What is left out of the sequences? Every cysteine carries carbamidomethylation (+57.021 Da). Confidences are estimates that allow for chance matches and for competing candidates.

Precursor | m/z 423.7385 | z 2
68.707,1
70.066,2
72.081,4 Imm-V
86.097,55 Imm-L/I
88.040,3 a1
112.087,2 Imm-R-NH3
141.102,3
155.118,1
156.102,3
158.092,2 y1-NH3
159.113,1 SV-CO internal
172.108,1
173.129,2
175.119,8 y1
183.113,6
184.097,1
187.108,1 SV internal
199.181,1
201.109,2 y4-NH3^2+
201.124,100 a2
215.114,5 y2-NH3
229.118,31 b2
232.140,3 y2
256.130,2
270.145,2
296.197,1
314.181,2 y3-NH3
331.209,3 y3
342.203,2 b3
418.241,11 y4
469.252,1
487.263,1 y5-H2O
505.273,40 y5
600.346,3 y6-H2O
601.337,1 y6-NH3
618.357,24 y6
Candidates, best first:
1. DLLSSVGR (prob. 0.99)
Calculated mass: 845.4607 Da
Error: +2.1 ppm
Bonds covered: 6 of 7
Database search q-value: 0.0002
Protein match: Annexin (ANXA7, A0A8D1H0T0)

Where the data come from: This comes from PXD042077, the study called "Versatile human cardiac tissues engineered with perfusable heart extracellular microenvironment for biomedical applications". Sample source (organism): Sus scrofa domesticus. Sample conditions: material: decellularized heart extracellular matrix hydrogel. Peptides were produced with trypsin as the protease. Instrument: Q Exactive HF, HCD.